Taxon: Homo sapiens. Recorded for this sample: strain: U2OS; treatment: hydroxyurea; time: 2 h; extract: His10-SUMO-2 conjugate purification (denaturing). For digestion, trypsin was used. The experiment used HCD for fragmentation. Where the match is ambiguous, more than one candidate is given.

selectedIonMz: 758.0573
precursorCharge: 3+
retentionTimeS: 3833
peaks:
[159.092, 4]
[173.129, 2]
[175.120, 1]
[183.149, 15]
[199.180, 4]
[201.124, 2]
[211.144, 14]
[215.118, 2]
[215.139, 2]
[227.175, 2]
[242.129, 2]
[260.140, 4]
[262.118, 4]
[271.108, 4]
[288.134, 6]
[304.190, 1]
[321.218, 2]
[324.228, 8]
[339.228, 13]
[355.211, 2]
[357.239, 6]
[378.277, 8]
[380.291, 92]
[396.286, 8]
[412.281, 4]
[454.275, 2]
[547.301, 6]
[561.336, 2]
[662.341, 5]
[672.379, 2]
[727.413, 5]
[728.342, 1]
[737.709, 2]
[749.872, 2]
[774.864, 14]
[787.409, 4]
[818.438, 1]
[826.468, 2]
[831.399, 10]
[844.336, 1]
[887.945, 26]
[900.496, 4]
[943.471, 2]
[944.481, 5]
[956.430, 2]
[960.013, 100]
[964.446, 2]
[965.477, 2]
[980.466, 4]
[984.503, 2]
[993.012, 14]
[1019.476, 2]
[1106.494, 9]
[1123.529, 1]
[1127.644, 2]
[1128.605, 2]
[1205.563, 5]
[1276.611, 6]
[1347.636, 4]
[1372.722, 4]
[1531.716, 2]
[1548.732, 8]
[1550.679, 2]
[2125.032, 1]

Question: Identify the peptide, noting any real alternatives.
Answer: WTPILISNAAVSEEEREAEK
ID confidence: 99%

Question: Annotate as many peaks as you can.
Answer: 1019.476 is y8, 1106.494 is y9 +S, 1205.563 is y10 +V, 1276.611 is y11 +A, 1347.636 is y12 +A, 1548.732 is y14 +SN, 774.864 is y14++, 831.399 is y15++ +I, 887.945 is y16++ +L, 944.481 is y17++ +I, 993.012 is y18++ +P, 662.341 is y18+++, 288.134 is b2 +WT, 984.503 is y18-NH3++, 260.140 is a2, 324.228 is int PIL, 159.092 is immonium W